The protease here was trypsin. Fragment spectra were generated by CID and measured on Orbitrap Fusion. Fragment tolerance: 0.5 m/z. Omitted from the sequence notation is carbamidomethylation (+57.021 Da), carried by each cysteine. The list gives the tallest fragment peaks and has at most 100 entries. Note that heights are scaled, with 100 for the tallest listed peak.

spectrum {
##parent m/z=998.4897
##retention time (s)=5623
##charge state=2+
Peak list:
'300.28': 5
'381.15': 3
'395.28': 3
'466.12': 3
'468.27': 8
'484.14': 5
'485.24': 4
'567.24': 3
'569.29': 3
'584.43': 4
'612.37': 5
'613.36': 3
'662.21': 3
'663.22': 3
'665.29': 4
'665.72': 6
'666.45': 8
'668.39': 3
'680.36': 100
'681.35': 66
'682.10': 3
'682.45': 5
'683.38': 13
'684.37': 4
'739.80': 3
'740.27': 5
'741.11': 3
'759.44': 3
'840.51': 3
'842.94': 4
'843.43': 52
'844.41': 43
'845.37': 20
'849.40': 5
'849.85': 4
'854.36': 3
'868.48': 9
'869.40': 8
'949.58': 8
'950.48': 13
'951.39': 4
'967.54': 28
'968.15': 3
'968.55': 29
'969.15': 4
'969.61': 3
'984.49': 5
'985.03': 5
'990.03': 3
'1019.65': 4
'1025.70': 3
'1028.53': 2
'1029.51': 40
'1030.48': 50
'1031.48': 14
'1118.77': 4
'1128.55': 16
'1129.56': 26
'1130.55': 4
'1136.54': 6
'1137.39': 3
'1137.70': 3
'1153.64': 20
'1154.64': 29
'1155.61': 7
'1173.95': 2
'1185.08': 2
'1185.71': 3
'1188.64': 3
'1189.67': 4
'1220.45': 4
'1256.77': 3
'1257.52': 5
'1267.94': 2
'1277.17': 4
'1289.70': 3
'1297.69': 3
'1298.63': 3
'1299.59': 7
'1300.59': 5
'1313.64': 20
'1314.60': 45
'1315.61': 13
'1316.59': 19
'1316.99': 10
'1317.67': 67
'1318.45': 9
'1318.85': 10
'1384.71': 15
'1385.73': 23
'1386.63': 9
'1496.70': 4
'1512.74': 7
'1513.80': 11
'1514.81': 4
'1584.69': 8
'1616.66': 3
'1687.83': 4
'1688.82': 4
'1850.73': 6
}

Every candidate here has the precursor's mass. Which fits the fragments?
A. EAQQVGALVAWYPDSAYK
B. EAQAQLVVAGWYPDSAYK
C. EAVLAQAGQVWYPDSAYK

EAVLAQAGQVWYPDSAYK, candidate C. b and y ions matched: 10 for A, 10 for B and 20 for C.

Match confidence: very strong
Identified fragments: 680.36 [y6], 843.43 [y7], 1029.51 [y8], 967.54 [b10], 1385.73 [a13], 1153.64 [b11], 1313.64 [y11], 1316.59 [b12], 1128.55 [y9], 1384.71 [y12], 683.38 [b7], 950.48 [b10-NH3], 868.48 [b9], 468.27 [y4], 666.45 [b7-NH3], 949.58 [b10-H2O], 1512.74 [y13], 1299.59 [b12-NH3], 1136.54 [b11-NH3], 612.37 [b6], 300.28 [b3], 1300.59 [b12-NH3+i], 684.37 [b7+i], 951.39 [b10-NH3+i], 584.43 [a6], 395.28 [b4-H2O], 381.15 [y3], 1137.39 [b11-NH3+i], 1298.63 [b12-H2O], 1256.77 [y10], 613.36 [b6+i]